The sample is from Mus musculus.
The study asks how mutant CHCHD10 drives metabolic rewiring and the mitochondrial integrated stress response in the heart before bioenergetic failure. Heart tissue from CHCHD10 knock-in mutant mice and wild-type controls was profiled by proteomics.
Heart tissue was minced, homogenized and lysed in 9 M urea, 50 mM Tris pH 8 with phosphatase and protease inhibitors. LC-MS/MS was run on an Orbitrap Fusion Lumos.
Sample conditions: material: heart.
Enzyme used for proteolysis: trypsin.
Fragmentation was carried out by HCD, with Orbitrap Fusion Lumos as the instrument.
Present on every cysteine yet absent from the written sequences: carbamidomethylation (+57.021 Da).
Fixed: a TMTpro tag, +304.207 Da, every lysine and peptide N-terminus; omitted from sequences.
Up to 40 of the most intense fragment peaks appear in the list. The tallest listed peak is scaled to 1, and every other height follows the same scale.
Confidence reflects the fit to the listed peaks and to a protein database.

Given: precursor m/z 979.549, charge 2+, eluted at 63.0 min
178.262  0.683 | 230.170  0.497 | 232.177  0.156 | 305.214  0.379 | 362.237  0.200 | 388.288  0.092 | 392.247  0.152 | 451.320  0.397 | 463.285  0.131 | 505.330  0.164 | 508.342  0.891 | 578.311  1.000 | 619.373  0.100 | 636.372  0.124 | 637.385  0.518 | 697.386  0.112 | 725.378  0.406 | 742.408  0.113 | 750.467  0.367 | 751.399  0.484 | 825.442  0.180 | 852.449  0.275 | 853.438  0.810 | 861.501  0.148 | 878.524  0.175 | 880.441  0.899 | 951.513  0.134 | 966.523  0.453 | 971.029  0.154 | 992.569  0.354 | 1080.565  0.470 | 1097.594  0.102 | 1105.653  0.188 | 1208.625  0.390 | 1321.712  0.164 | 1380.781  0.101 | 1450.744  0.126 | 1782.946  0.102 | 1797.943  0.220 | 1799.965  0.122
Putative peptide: GTDFQLNQLEGK
Conf.: very strong, 99%
Also possible: n/a
Modified residues: only the fixed ones
Elemental formula: C74[13C]14H142N18[15N]4O27
Monoisotopic mass: 1957.0766 Da
Share of listed intensity explained: 66%
Precursor neutral mass: 1957.083 Da
Residues the ladder does not order: none
Ions assigned:
305.214,cleaved tag
362.237,b1
451.320,y1
463.285,b2
508.342,y2
578.311,b3
619.373,y3-H2O
637.385,y3
697.386,a4
725.378,b4
750.467,y4
825.442,a5
853.438,b5
861.501,y5-NH3
878.524,y5
966.523,b6
971.029,p-NH3++
992.569,y6
1080.565,b7
1105.653,y7
1208.625,b8
1321.712,b9
1380.781,y9
1450.744,b10